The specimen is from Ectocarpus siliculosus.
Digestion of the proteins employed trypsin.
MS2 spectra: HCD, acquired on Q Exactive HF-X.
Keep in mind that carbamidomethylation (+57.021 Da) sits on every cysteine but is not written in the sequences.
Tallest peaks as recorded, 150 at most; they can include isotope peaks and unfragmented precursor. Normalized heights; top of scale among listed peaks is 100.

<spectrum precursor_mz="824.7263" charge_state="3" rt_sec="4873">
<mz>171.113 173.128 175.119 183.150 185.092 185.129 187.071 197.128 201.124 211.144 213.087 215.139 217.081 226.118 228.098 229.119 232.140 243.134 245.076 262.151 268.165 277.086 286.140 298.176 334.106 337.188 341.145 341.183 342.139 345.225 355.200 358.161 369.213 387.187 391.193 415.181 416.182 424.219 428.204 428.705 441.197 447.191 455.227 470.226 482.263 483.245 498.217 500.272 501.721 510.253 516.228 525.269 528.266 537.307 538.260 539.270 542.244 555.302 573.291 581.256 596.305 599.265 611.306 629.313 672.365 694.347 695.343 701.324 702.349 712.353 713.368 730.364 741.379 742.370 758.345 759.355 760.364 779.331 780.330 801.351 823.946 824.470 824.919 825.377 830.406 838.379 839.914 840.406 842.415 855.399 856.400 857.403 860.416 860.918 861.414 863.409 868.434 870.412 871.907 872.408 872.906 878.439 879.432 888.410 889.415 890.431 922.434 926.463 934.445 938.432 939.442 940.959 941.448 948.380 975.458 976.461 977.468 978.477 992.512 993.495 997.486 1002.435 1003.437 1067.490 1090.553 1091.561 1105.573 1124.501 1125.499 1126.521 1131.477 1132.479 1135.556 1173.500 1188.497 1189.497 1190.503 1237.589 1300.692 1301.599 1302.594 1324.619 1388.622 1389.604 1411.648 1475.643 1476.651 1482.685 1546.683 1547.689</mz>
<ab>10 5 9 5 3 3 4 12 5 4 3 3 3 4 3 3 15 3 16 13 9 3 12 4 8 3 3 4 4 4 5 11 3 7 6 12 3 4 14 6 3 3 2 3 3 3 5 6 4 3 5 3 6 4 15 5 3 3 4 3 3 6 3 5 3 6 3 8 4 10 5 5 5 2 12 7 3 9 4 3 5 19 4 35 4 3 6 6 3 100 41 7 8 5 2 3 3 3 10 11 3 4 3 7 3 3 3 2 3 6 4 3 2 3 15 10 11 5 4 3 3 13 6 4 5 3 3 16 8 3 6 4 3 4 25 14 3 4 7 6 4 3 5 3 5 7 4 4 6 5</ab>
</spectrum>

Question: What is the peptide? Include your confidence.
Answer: GIDELTTPVASSLGEM(ox)PGYFESR, 0.99

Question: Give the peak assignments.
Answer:
175.119 y1
262.151 y2
391.193 y3
538.260 y4
701.324 y5
758.345 y6
855.399 y7
428.204 y7^2+
1002.435 y8
501.721 y8^2+
1131.477 y9
1188.497 y10
1388.622 y12
1475.643 y13
1546.683 y14
871.907 y16^2+
922.434 y17^2+
171.113 b2
286.140 b3
415.181 b4
528.266 b5
629.313 b6
730.364 b7
838.379 y7-NH3
938.432 y8-CH4SO
1124.501 y10-CH4SO
1237.589 y11-CH4SO
1324.619 y12-CH4SO
1411.648 y13-CH4SO
1482.685 y14-CH4SO
890.431 y17-CH4SO^2+
510.253 b5-H2O
611.306 b6-H2O
712.353 b7-H2O
387.187 a4
500.272 a5
173.128 int SL-CO
187.071 int GE
197.128 int PV
201.124 int SL
215.139 int LT
217.081 int ES
229.119 int ID
243.134 int EL
245.076 int DE
268.165 int PVA
277.086 int EM(ox)
298.176 int TPV
334.106 int GEM(ox)
355.200 int PVAS
358.161 int IDE
369.213 int TPVA
447.191 int LGEM(ox)
416.182 b4 13C
428.705 y7^2+ 13C
759.355 y6 13C
760.364 y6 13C2
856.400 y7 13C
857.403 y7 13C2
872.408 y16^2+ 13C
872.906 y16^2+ 13C2
939.442 y8-CH4SO 13C
1003.437 y8 13C
1125.499 y10-CH4SO 13C
1132.479 y9 13C
1189.497 y10 13C
1190.503 y10 13C2
1476.651 y13 13C
1547.689 y14 13C

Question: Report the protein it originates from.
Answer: Proteasome activator PA28 C-terminal domain-containing protein (Esi_0638_0004, D7G5E6), residues 112 to 134.

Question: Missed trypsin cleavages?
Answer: None.